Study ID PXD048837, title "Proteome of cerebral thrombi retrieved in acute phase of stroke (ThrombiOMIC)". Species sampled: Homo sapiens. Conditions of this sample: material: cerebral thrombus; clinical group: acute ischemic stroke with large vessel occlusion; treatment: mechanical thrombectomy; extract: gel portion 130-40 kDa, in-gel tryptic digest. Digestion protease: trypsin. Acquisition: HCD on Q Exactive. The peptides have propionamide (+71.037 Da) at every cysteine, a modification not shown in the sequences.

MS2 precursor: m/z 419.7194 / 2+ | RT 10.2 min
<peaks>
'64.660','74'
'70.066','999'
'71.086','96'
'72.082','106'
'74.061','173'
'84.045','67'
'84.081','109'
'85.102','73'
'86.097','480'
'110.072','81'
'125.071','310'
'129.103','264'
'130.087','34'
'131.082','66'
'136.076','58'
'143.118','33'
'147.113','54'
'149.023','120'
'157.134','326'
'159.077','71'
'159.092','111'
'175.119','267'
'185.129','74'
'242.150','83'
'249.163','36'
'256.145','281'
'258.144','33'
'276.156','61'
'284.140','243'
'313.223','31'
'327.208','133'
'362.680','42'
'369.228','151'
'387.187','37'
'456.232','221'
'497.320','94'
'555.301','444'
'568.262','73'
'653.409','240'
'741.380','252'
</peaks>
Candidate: PWVSGHR
Est. probability: 0.95
Could also be: none in contention
Mods: none; Theoretical neutral mass: 837.4246 Da; Precursor error: -0.4 ppm; Matched intensity: 47%; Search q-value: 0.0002; From protein: Coagulation factor XIII A chain (F13A1, P00488); Location: 698-704; Measured neutral mass: 837.424 Da
Peaks accounted for:
mz,ion
70.07,imm(P)
72.08,imm(V)
110.07,imm(H)
159.09,imm(W)
175.12,y1
256.15,a2
284.14,b2
362.68,y6-NH3²⁺
456.23,y4
555.30,y5
741.38,y6